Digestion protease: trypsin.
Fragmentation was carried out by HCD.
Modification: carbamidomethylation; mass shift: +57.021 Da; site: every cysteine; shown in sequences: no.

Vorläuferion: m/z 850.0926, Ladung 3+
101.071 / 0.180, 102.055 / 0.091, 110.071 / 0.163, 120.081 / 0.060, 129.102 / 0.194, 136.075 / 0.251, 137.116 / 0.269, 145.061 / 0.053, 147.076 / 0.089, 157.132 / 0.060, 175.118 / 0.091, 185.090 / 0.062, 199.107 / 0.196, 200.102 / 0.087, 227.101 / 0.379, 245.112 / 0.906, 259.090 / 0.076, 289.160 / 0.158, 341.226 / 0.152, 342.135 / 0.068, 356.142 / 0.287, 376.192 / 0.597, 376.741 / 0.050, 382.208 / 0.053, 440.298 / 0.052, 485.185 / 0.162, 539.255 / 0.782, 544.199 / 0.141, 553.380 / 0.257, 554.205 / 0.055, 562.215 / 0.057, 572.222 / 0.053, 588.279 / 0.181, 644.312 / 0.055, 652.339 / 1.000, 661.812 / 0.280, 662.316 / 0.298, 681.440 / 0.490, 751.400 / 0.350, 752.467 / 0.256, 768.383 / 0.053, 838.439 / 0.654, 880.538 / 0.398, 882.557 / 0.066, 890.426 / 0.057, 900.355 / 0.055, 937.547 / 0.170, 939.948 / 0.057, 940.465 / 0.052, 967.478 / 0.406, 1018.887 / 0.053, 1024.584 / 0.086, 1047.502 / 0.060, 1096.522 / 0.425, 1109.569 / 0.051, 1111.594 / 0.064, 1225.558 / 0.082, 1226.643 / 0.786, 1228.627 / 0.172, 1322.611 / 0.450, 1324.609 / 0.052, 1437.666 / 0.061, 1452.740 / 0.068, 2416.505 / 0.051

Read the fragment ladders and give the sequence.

With m/z 850.0926 and charge 3+, the precursor has a neutral mass of 2547.256 Da.

From a start of water plus a proton (19.018), the y ions read from the C-terminal end:
y1 175.118: +156.100 = R
y2 289.160: +114.042 = N
y3 376.192: +87.032 = S
y4 539.255: +163.063 = Y
y5 652.339: +113.084 = L/I
y6 751.400: +99.061 = V
y7 838.439: +87.039 = S
y8 967.478: +129.039 = E
y9 1096.522: +129.044 = E
y10 1225.558: +129.036 = E
y11 1322.611: +97.053 = P
Going from the last y ion to the whole peptide (MH+): 1225.65 = a gap, left open

From the N-terminus, the b series, with one proton (1.007) as its origin:
b ion 341.226: +340.219 = a gap, left open
b ion 440.298: +99.072 = V
b ion 553.380: +113.082 = L/I
b ion 681.440: +128.060 = Q
b ion 752.467: +71.027 = A
b ion 880.538: +128.071 = Q
b ion 937.547: +57.009 = G
b ion 1024.584: +87.037 = S
b ion 1226.643: +202.059 = tentatively A + M, or D + S, order unknown
b ion 1452.740: +226.097 = tentatively E + P, order unknown

These singly charged ions give only part of the sequence: (340.219 Da)VLQAQGS(202.059 Da)PEEESVLYSNR. Mass does not tell L from I, so L stands for either.

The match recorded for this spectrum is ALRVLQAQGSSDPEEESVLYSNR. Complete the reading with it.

340.219: ALR, 340.222 by calculation
202.059: SD, 202.059 by calculation
Its calculated mass is 2547.257 Da, and the precursor gives 2547.256.

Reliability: 99%
Fragment annotation: 175.118: y1, 289.160: y2, 376.192: y3, 539.255: y4, 652.339: y5, 751.400: y6, 838.439: y7, 967.478: y8, 1096.522: y9, 1225.558: y10, 1322.611: y11, 661.812: y11²⁺, 341.226: b3, 440.298: b4, 553.380: b5, 681.440: b6, 752.467: b7, 376.741: b7²⁺, 880.538: b8, 937.547: b9, 1024.584: b10, 1226.643: b12, 1452.740: b14, 890.426: b17-H2O²⁺, 939.948: b18-H2O²⁺, 157.132: a2, 145.061: int GS, 199.107: int PE-CO, 200.102: int QA, 227.101: int PE, 259.090: int EE, 356.142: int PEE, 485.185: int PEEE, 101.071: immonium Q, 102.055: immonium E, 136.075: immonium Y, 662.316: y11²⁺ iso1